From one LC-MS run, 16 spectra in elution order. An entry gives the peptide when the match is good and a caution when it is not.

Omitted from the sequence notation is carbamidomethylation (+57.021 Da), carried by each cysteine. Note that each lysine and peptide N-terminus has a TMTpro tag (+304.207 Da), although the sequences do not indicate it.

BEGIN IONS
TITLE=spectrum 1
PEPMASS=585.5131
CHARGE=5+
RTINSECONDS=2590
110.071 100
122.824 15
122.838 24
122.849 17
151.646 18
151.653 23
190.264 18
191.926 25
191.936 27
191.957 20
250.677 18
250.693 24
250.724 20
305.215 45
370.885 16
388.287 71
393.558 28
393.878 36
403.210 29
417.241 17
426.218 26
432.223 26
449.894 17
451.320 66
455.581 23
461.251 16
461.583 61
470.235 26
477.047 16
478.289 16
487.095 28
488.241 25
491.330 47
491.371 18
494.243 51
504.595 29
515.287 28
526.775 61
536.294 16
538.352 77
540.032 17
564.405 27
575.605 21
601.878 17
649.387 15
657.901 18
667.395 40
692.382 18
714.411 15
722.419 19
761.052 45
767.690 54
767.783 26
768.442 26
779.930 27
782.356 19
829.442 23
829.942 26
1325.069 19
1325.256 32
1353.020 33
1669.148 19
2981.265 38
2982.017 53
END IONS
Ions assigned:
immonium H: 110.07
intact tag: 305.22
b7+++: 403.21
b8+++: 432.22
y1: 451.32
b5-H2O++: 470.24
b10+++: 494.24
b6-H2O++: 526.78
y2: 538.35
y3-H2O: 649.39
y6++: 657.90
y3: 667.40
y7++: 722.42
y4: 768.44
y8++: 779.93
Matches:
- RLSES(+79.97)LHSADENKTESK (confidence 0.75)
- RLSESLHS(+79.97)ADENKTESK (confidence 0.15)
- RLS(+79.97)ESLHSADENKTESK (confidence 0.05)
Taxon: Mus musculus

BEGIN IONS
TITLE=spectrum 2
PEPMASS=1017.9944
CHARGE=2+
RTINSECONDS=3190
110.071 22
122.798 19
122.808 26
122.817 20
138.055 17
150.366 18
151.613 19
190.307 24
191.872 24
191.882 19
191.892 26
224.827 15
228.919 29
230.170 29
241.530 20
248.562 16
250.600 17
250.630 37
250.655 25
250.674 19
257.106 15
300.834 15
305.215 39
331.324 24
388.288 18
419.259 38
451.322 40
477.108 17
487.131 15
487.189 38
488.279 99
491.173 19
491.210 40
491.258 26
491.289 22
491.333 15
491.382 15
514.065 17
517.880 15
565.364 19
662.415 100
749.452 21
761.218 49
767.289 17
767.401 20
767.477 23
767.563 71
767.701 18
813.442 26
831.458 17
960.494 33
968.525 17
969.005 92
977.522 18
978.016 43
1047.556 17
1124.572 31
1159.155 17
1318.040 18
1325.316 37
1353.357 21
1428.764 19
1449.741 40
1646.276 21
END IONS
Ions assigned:
intact tag: 305.22
b1: 419.26
y1: 451.32
b2-H3PO4: 488.28
y2: 565.36
y3: 662.42
y4: 749.45
b5-H3PO4: 813.44
p-H3PO4++: 969.01
y8: 1124.57
y11: 1449.74
Matches:
- NS(+79.97)PLDCGSASPNK (confidence 0.99)
Theoretical neutral mass: 2033.9739 Da | Bonds covered: 7 of 12 | Taxon: Mus musculus

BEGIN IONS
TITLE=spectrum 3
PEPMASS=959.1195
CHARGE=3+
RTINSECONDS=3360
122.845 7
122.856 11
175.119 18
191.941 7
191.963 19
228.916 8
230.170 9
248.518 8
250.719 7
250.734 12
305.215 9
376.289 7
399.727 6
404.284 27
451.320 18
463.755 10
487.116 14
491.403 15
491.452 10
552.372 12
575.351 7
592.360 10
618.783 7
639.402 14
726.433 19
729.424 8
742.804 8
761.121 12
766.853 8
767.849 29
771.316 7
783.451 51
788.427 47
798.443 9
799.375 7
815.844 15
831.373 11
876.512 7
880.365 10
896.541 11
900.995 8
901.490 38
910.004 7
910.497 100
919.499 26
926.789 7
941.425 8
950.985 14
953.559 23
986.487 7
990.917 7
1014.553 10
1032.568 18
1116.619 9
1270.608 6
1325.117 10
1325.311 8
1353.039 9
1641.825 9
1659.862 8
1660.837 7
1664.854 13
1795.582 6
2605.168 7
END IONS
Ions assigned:
intact tag: 305.22
a1: 376.29
b5-H3PO4++: 399.73
b1: 404.28
y1: 451.32
b6-H3PO4++: 463.76
y2: 552.37
b3: 592.36
y3: 639.40
y4: 726.43
b4: 729.42
b10-H2O++: 742.80
b12-H3PO4++: 766.85
b11-H2O++: 771.32
y5: 783.45
b5-H3PO4: 798.44
b12++: 815.84
b13-H3PO4++: 831.37
b13++: 880.37
y6: 896.54
b15-H3PO4++: 941.43
y7: 953.56
y8: 1116.62
Matches:
- VSTHS(+79.97)QEM(+15.99)DSGAEYGIGSSTK (confidence 0.99)
Theoretical neutral mass: 2874.3240 Da | Bonds covered: 12 of 20 | Taxon: Mus musculus

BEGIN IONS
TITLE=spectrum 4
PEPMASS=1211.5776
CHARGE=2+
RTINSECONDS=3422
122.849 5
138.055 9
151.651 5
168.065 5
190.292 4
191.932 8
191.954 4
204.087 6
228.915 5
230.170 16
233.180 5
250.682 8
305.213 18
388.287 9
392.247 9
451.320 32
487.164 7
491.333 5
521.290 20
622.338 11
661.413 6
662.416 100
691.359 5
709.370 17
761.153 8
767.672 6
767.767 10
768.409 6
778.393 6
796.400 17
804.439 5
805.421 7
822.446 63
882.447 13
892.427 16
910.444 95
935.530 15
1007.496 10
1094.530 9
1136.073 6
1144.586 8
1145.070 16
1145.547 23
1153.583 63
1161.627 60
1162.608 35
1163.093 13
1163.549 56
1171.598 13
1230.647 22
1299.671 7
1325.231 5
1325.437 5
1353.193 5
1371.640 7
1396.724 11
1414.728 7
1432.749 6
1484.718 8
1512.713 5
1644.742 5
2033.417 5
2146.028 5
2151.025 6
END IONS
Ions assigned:
intact tag: 305.21
b1: 392.25
y1: 451.32
b2: 521.29
b3: 622.34
y3: 662.42
b4-H2O: 691.36
b4: 709.37
a5: 768.41
b5-H2O: 778.39
b5: 796.40
y4-H2O: 804.44
y4-NH3: 805.42
y4: 822.45
a6: 882.45
b6-H2O: 892.43
b6: 910.44
y5: 935.53
b7: 1007.50
b8: 1094.53
y7: 1161.63
b9-H3PO4: 1163.55
y8-H3PO4: 1230.65
y10-H3PO4: 1414.73
y10: 1512.71
Matches:
- SETSSNPSS(+79.97)PEICPNK (confidence 0.99)
Theoretical neutral mass: 2421.1380 Da | Bonds covered: 13 of 15 | Taxon: Mus musculus

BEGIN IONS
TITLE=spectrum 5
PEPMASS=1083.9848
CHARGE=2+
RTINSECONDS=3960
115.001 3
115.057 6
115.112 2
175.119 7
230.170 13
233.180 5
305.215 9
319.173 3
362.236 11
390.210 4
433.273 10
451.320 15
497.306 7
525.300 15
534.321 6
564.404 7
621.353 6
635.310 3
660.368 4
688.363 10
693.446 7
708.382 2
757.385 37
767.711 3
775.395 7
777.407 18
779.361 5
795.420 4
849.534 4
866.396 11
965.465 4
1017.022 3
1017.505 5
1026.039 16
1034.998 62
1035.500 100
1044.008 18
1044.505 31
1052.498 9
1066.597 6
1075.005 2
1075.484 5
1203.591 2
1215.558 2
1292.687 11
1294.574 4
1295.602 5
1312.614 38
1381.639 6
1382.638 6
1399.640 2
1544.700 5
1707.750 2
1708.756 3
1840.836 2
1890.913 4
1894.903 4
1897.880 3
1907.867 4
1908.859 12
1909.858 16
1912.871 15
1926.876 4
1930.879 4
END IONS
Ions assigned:
y1: 175.12
intact tag: 305.22
y3: 319.17
b1: 362.24
y4: 390.21
a2: 497.31
b2: 525.30
y7: 635.31
a3: 660.37
b3: 688.36
b4-H3PO4: 757.39
y9: 779.36
y10: 866.40
y11: 965.47
b6-H3PO4: 1017.51
p-H3PO4++: 1035.00
p-H3PO4++ 13C: 1035.50
y12: 1052.50
p-NH3++: 1075.48
b8-H3PO4: 1203.59
y13: 1215.56
y14: 1312.61
y15-H3PO4: 1381.64
y15-H3PO4 13C: 1382.64
y16-H3PO4: 1544.70
y17-H3PO4: 1707.75
y17-H3PO4 13C: 1708.76
Matches:
- GYYS(+79.97)PYSVSGSGSTAGSR (confidence 0.99)
Theoretical neutral mass: 2165.9591 Da | Bonds covered: 13 of 17 | Taxon: Mus musculus

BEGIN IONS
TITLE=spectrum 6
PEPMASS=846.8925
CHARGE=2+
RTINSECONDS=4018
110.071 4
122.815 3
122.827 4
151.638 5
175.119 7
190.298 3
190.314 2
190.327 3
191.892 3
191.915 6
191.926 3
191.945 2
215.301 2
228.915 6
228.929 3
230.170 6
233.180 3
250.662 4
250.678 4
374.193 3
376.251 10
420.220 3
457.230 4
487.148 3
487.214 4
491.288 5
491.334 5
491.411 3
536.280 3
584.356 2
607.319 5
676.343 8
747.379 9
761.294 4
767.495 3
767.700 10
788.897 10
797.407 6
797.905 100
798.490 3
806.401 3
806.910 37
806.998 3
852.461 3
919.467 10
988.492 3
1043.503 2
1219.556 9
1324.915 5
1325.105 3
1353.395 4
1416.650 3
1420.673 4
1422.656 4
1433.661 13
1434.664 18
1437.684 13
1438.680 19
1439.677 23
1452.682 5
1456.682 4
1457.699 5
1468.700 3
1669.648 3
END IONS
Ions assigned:
y1: 175.12
b1: 376.25
y4: 420.22
b2: 536.28
b3: 607.32
b4-H3PO4: 676.34
b5-H3PO4: 747.38
p-H3PO4++: 797.91
y9: 919.47
y10-H3PO4: 988.49
y12-H3PO4: 1219.56
Matches:
- ACAS(+79.97)APSMLSSAR (confidence 0.99)
Theoretical neutral mass: 1691.7697 Da | Bonds covered: 6 of 12 | Taxon: Mus musculus

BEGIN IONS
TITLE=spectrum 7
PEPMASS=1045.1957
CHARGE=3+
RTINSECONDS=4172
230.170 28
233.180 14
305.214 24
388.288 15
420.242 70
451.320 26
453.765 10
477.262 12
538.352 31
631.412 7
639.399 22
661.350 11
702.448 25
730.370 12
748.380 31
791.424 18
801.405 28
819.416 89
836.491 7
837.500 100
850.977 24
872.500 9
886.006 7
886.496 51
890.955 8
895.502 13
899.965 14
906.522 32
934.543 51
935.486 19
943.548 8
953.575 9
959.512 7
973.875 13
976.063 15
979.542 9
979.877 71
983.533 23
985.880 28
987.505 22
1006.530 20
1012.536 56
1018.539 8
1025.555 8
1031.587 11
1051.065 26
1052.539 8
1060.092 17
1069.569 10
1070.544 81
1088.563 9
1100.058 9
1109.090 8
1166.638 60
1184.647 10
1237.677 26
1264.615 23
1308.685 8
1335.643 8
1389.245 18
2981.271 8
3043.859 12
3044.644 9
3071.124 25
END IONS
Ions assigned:
intact tag: 305.21
b1: 420.24
y1: 451.32
y6-H3PO4++: 453.77
b2: 477.26
y2: 538.35
PTK internal: 631.41
y3: 639.40
b4: 661.35
PTKA internal: 702.45
b5-H2O: 730.37
b5: 748.38
a6: 791.42
b6-H2O: 801.41
b6: 819.42
y5: 837.50
b12-H3PO4++: 850.98
b13-H3PO4++: 886.50
b12-H2O++: 890.96
b12++: 899.97
y6-H3PO4: 906.52
y12-H3PO4++: 934.54
b13++: 935.49
a8: 959.51
y12++: 983.53
b8: 987.51
p-H3PO4+++: 1012.54
b9-H3PO4: 1070.54
b16-H3PO4++: 1100.06
y15-H3PO4++: 1109.09
y8-H3PO4: 1166.64
y9-H3PO4: 1237.68
y8: 1264.62
y20-H3PO4++: 1308.69
y9: 1335.64
Matches:
- DGPSSAPAT(+79.97)PTKAPYS(+79.97)PTTSK (confidence 0.99)
Theoretical neutral mass: 3132.5603 Da | Bonds covered: 13 of 20 | Taxon: Mus musculus

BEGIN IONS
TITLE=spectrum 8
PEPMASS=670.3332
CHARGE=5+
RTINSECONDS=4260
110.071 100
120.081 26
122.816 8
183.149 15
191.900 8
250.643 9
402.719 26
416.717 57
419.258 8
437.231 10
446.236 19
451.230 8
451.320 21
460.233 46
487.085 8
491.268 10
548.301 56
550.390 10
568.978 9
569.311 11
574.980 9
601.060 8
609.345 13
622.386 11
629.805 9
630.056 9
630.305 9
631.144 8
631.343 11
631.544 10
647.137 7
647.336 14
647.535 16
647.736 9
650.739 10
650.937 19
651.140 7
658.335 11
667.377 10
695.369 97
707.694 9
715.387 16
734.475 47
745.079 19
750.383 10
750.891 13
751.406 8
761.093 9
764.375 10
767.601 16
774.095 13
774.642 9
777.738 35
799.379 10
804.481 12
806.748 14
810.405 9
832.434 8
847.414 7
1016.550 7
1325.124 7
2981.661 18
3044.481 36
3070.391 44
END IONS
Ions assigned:
immonium H: 110.07
immonium F: 120.08
b4++: 416.72
b1: 419.26
b5-H2O++: 451.23
y1: 451.32
b5++: 460.23
b2: 548.30
y2: 550.39
y8-H3PO4++: 609.35
p-H3PO4^5: 650.74
p-H3PO4^5 13C: 650.94
p-H3PO4^5 13C2: 651.14
y8++: 658.34
a3: 667.38
b3: 695.37
y10-H3PO4++: 715.39
y4: 734.48
y10++: 764.38
y18+++: 810.41
b4: 832.43
y12-H3PO4++: 847.41
Matches:
- NEFHSPIGLTRPS(+79.97)PDERES(+79.97)PSVK (confidence 0.85)
- NEFHS(+79.97)PIGLTRPSPDERES(+79.97)PSVK (confidence 0.15)
Theoretical neutral mass: 3346.6245 Da | Bonds covered: 10 of 22 | Taxon: Mus musculus

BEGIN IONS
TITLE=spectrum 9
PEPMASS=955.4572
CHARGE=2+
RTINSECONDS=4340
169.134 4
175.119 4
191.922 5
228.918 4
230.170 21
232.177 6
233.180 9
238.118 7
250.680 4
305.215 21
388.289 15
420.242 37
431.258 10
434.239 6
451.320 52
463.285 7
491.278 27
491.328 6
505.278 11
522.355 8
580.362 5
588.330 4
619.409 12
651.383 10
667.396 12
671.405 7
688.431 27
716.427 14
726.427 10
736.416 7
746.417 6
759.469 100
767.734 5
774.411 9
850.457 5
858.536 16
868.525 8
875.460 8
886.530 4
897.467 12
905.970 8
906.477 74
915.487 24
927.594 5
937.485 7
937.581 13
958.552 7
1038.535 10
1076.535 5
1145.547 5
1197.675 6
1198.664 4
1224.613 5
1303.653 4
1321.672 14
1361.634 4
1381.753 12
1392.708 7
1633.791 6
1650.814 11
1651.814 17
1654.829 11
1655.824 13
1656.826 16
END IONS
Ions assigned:
intact tag: 305.22
b1: 420.24
y1: 451.32
a2: 463.29
b2: 491.28
y2: 580.36
b3: 588.33
y3: 667.40
y4-H3PO4: 736.42
a4: 746.42
b4: 774.41
y5-H3PO4: 850.46
b5: 875.46
p-H3PO4++: 906.48
y6-H3PO4: 937.49
y7-H3PO4: 1038.54
b7: 1076.54
b8-H3PO4: 1145.55
y8-H3PO4: 1224.61
y9-H3PO4: 1321.67
b10-H3PO4: 1361.63
y10-H3PO4: 1392.71
Matches:
- DAPWTSNS(+79.97)SEK (confidence 0.98)
Theoretical neutral mass: 1908.9116 Da | Bonds covered: 9 of 10 | Taxon: Mus musculus

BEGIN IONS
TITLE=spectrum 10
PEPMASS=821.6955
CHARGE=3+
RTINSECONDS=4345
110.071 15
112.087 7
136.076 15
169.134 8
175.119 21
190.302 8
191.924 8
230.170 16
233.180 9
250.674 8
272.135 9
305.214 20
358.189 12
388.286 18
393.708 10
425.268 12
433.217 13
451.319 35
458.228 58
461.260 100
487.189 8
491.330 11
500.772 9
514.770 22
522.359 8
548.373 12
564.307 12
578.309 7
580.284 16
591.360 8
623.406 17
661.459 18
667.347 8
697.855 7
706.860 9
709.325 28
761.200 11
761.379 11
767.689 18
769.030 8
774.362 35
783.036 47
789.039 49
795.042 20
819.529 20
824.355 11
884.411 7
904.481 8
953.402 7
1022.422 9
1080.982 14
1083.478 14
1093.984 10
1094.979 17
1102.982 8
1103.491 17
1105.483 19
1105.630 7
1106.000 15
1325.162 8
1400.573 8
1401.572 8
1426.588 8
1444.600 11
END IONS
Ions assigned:
immonium R-NH3: 112.09
immonium Y: 136.08
y1: 175.12
y2-NH3: 272.14
intact tag: 305.21
y4: 433.22
b5++: 461.26
b7++: 578.31
y5: 580.28
b2-NH3: 591.36
b10-H3PO4++: 706.86
y6: 709.33
p-H3PO4+++: 789.04
y7: 824.36
b5-NH3: 904.48
y8: 953.40
y9-H3PO4: 1022.42
y13-H3PO4: 1444.60
Matches:
- RFPTDYASTS(+79.97)EDEFGSNR (confidence 0.75)
- RFPTDYAS(+79.97)TSEDEFGSNR (confidence 0.15)
- RFPTDYAST(+79.97)SEDEFGSNR (confidence 0.05)
Taxon: Mus musculus

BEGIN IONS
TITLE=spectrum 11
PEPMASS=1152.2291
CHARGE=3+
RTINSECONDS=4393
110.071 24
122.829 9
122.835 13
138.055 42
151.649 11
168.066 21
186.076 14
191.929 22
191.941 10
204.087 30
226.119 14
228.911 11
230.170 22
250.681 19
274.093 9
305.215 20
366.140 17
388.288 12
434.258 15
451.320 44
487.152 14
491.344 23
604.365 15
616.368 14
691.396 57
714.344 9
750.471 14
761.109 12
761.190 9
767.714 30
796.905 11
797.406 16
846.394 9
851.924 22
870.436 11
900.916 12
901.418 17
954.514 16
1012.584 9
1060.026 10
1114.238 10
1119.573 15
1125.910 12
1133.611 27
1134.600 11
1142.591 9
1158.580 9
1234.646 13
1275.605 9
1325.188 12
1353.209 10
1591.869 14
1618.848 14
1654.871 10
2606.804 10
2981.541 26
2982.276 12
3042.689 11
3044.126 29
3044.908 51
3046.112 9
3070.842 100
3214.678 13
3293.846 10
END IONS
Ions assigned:
immonium H: 110.07
intact tag: 305.22
b1: 434.26
y1: 451.32
b3: 604.37
b4: 691.40
b14-H3PO4++: 851.92
b14++: 900.92
b14++ 13C: 901.42
b7-H3PO4: 954.51
p-H3PO4+++: 1119.57
y13: 1654.87
Matches:
- EGLSPPS(+79.97)PSHSPQDPQVTAM(+15.99)SGSLSEK (confidence 0.50)
- EGLSPPSPSHS(+79.97)PQDPQVTAM(+15.99)SGSLSEK (confidence 0.30)
- EGLSPPSPS(+79.97)HSPQDPQVTAM(+15.99)SGSLSEK (confidence 0.05)
Taxon: Mus musculus

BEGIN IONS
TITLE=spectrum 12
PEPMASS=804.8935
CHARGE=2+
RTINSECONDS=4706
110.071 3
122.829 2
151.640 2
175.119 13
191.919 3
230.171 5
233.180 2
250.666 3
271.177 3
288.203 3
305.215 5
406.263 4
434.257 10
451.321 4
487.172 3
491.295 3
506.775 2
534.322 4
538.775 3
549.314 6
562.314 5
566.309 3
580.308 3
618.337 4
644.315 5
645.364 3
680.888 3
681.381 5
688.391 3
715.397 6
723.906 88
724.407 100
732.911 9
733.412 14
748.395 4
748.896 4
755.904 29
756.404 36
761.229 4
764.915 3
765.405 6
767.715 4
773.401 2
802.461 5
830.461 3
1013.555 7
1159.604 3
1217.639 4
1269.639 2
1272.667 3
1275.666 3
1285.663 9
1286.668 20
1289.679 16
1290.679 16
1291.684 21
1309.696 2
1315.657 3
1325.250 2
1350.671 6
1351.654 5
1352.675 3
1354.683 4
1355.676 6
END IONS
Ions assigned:
y1: 175.12
y2-NH3: 271.18
y2: 288.20
intact tag: 305.22
a1: 406.26
b1: 434.26
a2: 534.32
y5: 549.31
b2: 562.31
y6-H3PO4: 618.34
p-H3PO4++: 755.90
p-H3PO4++ 13C: 756.40
y8-H3PO4: 802.46
Matches:
- EQM(+15.99)AIS(+79.97)GGFIR (confidence 0.99)
Theoretical neutral mass: 1607.7703 Da | Bonds covered: 5 of 10 | Taxon: Mus musculus

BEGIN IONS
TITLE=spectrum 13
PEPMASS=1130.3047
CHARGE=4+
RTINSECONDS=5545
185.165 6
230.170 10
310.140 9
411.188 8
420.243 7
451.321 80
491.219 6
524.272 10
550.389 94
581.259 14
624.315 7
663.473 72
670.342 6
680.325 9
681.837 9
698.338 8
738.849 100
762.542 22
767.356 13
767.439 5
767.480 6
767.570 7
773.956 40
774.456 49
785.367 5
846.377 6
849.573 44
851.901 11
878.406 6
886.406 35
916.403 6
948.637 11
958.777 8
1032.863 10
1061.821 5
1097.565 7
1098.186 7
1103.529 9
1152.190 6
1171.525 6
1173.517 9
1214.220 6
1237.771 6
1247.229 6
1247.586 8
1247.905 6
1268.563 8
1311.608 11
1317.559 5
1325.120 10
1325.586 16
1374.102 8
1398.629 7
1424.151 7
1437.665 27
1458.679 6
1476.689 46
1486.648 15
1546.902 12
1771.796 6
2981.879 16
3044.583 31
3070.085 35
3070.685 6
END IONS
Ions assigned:
PPD internal: 310.14
PPDT internal: 411.19
b1: 420.24
y1: 451.32
b7++: 524.27
y2: 550.39
b9++: 624.32
y3: 663.47
b11++: 738.85
y4: 762.54
y12++: 773.96
y12++ 13C: 774.46
y5: 849.57
b13++: 851.90
b14-H3PO4++: 886.41
b23+++: 916.40
y6: 948.64
b20-H3PO4++: 1171.53
y9: 1237.77
b22-H3PO4++: 1268.56
b22++: 1317.56
b23++: 1374.10
b25-H3PO4++: 1437.67
b11-H2O: 1458.68
b11: 1476.69
b25++: 1486.65
y12: 1546.90
b14-H3PO4: 1771.80
Matches:
- DREEAAAAENDPES(+79.97)PAEASDHGLPQPPDTSTVSVIVK (confidence 0.90)
Theoretical neutral mass: 4517.1732 Da | Bonds covered: 15 of 36

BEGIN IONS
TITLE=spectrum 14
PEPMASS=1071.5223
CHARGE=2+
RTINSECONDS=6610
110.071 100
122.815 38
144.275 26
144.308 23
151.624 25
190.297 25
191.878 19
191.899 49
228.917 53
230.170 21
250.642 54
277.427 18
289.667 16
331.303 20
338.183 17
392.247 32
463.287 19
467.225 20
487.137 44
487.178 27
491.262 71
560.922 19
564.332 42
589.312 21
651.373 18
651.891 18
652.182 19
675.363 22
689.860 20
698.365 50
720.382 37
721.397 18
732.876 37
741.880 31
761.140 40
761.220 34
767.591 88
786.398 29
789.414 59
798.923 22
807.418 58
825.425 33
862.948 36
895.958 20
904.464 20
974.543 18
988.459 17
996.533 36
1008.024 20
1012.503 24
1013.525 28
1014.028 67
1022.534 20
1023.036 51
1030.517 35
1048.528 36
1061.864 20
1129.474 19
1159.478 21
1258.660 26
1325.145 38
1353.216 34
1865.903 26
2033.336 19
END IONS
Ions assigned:
immonium H: 110.07
LHS internal: 338.18
b1: 392.25
b2: 463.29
HSLE internal: 467.23
b3: 564.33
b4: 651.37
b12-H3PO4++: 698.37
b5-H2O: 720.38
b13-H3PO4++: 741.88
y7: 786.40
b6-H2O: 807.42
b6: 825.43
b15-H3PO4++: 862.95
b7-H2O: 904.46
y9: 996.53
p-H3PO4++: 1022.53
b9-H3PO4: 1048.53
b11-H3PO4: 1258.66
Matches:
- SATSSSPGS(+79.97)PLHSLETSL (confidence 0.60)
- SATSSSPGS(+79.97)PIHSLETSL (confidence 0.35)

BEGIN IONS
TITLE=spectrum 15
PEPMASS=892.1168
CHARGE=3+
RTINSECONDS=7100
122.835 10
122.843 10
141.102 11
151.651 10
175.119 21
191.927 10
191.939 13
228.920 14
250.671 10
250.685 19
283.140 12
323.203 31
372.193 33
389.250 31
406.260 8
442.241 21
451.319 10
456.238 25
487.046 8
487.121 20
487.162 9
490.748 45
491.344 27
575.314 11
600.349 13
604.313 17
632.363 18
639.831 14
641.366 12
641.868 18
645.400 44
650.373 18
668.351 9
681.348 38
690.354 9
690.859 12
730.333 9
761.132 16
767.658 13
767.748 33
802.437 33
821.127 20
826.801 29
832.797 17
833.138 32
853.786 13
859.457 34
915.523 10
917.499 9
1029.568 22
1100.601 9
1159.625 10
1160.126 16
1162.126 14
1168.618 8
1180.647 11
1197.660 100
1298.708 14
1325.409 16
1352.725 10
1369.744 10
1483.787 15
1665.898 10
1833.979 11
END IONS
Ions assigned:
y1: 175.12
PAN internal: 283.14
b3-H3PO4++: 323.20
b3++: 372.19
y3: 389.25
b1: 406.26
b5++: 456.24
b6-H3PO4++: 490.75
y5: 575.31
b8-H3PO4++: 604.31
b9-H3PO4++: 639.83
b3-H3PO4: 645.40
b10-H3PO4++: 690.35
b10-H3PO4++ 13C: 690.86
b10-H2O++: 730.33
y7: 802.44
p-H3PO4+++: 859.46
y8: 915.52
y18-H3PO4++: 917.50
y9: 1029.57
y10: 1100.60
y11: 1197.66
y12: 1298.71
y13-NH3: 1352.73
y13: 1369.74
y14: 1483.79
y16-H3PO4: 1665.90
y18-H3PO4: 1833.98
Matches:
- TRT(+79.97)PAS(+79.97)INATPANINLADLTR (confidence 0.95)
Theoretical neutral mass: 2673.3213 Da | Bonds covered: 14 of 20

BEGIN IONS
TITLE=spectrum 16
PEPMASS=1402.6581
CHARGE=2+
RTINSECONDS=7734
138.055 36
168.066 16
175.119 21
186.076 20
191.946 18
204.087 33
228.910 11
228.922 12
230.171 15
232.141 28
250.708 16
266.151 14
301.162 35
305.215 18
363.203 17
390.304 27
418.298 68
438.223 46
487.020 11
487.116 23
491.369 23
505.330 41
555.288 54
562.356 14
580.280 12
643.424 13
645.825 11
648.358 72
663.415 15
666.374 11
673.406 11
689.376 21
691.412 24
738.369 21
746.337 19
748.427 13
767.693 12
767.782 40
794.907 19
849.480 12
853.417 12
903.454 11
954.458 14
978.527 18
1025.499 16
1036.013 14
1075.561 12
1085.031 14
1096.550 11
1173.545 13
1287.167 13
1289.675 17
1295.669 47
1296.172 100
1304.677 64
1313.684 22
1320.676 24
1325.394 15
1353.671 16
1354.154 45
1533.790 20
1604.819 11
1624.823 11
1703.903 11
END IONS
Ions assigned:
y1: 175.12
y2: 232.14
y3-H3PO4: 301.16
intact tag: 305.22
a1: 390.30
b1: 418.30
y4-H3PO4: 438.22
b2: 505.33
y6-H3PO4: 648.36
a3: 663.42
b3-H2O: 673.41
b3: 691.41
y6: 746.34
b4: 748.43
b5: 849.48
b6: 978.53
y11-H3PO4: 1173.55
b9: 1320.68
p-H3PO4++: 1353.67
b11: 1533.79
b12: 1604.82
Matches:
- LSWGTENLDNVALSSS(+79.97)PIHS(+79.97)GR (confidence 0.90)
- LSWGTENLDNVALS(+79.97)SSPIHS(+79.97)GR (confidence 0.05)
Theoretical neutral mass: 2803.2904 Da | Bonds covered: 12 of 21 | Taxon: Mus musculus

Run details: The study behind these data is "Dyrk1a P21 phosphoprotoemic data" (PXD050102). The sample originates from Mus musculus. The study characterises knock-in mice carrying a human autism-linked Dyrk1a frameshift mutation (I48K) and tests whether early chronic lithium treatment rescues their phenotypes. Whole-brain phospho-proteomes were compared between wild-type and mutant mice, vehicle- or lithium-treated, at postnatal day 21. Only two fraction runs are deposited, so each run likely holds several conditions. Recorded for this sample: material: whole brain; time: postnatal day 21; extract: phosphopeptide immunoaffinity enrichment. For digestion, trypsin was used. Spectra were acquired by HCD fragmentation; the instrument was Orbitrap Fusion.